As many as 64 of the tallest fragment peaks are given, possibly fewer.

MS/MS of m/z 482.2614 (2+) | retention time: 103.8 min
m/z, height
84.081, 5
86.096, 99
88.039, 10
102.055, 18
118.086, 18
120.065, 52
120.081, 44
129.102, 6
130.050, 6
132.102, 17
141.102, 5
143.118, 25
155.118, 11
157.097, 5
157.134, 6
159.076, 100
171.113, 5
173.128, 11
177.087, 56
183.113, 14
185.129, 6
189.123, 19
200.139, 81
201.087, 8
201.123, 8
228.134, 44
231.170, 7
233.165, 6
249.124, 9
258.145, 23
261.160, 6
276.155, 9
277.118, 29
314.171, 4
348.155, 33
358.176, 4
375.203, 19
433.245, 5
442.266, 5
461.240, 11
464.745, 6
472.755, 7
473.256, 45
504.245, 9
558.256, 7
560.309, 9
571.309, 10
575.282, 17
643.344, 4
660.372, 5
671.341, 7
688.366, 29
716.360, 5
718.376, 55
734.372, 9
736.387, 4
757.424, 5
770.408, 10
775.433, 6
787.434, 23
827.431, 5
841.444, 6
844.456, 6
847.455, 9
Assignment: NLFEALVGT (very strong)
PTMs: none | Chemical formula: C44H70N10O14 | Calculated mass: 962.5073 Da | Precursor error: +1.0 ppm | Explained intensity: 80% | Bond coverage: 7 of 8 | Protein: Costars family protein ABRACL (ABRACL, Q9P1F3) | Taxon: Homo sapiens | Observed mass: 962.508 Da | Order not shown by the fragments: N1-L2
Peak assignments:
imm(L/I) 86.096
y1-H2O 102.055
y1 120.065
imm(F) 120.081
int. VG-CO 129.102
int. VG 157.097
int. AL-CO 157.134
y2-H2O 159.076
y2 177.087
int. AL 185.129
a2 200.139
int. EA 201.087
b2 228.134
int. LF-CO 233.165
int. FE-CO 249.124
y3-H2O 258.145
int. LF 261.160
y3 276.155
int. FE 277.118
int. EAL 314.171
int. FEA 348.155
b3-NH3 358.176
b3 375.203
y5-H2O 442.266
int. LFEA 461.240
precursor-H2O++ 473.256
b4 504.245
b5-NH3 558.256
y6-H2O 571.309
b5 575.282
a6 660.372
b6-NH3 671.341
b6 688.366
y7-H2O 718.376
y7 736.387
b7-NH3 770.408
b7 787.434
b8-NH3 827.431
b8 844.456

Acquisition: Origin (species): Homo sapiens. Recorded for this sample: run type: fraction series; strain: SK-N-MC expressing HLA-A*02:01; material: cells; health: Ewing sarcoma; treatment: interferon gamma; dose: 100 IU/mL; time: 24 h; extract: HLA class I peptides (bb7.2 immunoprecipitation); fraction: 6. No protease was added before measurement. Spectra were recorded on Orbitrap Fusion using HCD fragmentation.